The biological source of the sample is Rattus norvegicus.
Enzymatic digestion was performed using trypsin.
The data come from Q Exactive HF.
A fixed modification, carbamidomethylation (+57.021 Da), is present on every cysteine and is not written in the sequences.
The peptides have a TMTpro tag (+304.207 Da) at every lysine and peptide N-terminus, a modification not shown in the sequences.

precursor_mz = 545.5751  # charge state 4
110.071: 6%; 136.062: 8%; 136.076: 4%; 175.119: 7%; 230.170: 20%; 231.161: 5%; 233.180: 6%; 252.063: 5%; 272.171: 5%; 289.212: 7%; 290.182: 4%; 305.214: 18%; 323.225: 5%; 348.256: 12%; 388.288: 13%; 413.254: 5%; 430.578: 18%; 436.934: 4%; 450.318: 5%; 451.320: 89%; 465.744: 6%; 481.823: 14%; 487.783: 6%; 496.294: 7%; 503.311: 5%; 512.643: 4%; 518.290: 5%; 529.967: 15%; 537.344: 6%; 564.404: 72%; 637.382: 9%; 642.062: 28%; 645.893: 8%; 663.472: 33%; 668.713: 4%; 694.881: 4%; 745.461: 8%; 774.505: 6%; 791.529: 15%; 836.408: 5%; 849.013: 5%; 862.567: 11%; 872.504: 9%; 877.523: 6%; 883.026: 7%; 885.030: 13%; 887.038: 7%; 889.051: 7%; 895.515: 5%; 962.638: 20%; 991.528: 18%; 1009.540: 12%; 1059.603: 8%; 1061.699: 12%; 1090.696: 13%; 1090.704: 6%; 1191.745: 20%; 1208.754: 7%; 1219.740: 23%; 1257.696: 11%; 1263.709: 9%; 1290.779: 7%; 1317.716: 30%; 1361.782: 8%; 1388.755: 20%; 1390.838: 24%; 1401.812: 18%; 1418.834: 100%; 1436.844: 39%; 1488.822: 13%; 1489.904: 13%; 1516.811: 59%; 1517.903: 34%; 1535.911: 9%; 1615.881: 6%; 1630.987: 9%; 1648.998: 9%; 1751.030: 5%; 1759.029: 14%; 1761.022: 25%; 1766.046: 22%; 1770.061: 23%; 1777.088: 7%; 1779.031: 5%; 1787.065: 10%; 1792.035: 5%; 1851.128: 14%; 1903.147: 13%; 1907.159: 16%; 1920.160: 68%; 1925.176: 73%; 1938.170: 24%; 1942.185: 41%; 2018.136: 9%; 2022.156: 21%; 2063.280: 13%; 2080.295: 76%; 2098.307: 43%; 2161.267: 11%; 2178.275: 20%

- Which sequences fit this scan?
  RKS[Phospho]QEAQVLK
Confidence in the match: 99%
Other contenders: none in contention

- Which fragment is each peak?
  231.161 is b1²⁺; 305.214 is whole tag; 451.320 is y1; 481.823 is b3-H3PO4²⁺; 564.404 is y2; 645.893 is b6-H3PO4²⁺; 663.472 is y3; 694.881 is b6²⁺; 774.505 is y4-NH3; 791.529 is y4; 862.567 is y5; 962.638 is b3-H3PO4; 1090.696 is b4-H3PO4; 1219.740 is b5-H3PO4; 1290.779 is b6-H3PO4; 1317.716 is b5; 1388.755 is b6; 1418.834 is b7-H3PO4; 1488.822 is a7; 1516.811 is b7; 1517.903 is b8-H3PO4; 1615.881 is b8; 1630.987 is b9-H3PO4

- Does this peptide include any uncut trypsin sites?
  The peptide has 2, after R1 and K2.

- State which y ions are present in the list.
  y1, y2, y3, y4 and y5.

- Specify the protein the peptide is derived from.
  Stathmin-2 (Stmn2, P21818), residues 95 to 104.